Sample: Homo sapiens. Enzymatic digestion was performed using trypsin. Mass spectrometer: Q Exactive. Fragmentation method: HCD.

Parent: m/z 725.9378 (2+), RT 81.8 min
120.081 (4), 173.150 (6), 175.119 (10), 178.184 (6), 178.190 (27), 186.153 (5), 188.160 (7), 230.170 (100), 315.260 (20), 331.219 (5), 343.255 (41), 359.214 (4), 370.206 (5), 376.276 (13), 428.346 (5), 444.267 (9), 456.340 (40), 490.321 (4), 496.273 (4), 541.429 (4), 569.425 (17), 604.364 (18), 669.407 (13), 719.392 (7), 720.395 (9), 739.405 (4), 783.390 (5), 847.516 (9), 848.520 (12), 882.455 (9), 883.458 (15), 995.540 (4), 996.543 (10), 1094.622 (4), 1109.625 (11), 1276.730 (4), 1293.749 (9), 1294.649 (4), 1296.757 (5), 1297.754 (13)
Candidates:
1. [TMT6plex]-LLIYDNNK[TMT6plex] | 0.99
Modifications: a TMT 6/10/11-plex tag on the N-terminus and a TMT 6/10/11-plex tag on K8; Monoisotopic mass: 1449.8597 Da; Intensity explained: 58%; Bonds covered: 7 of 7; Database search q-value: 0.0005; Protein's organism: Homo sapiens; Residues whose order the peaks leave open: none
Ions assigned: 230.17 is tag ion | 315.26 is a1 | 343.26 is b1 | 376.28 is y1 | 428.35 is a2 | 456.34 is b2 | 490.32 is y2 | 541.43 is a3 | 569.43 is b3 | 604.36 is y3 | 719.39 is y4 | 847.52 is b5 | 882.46 is y5 | 995.54 is y6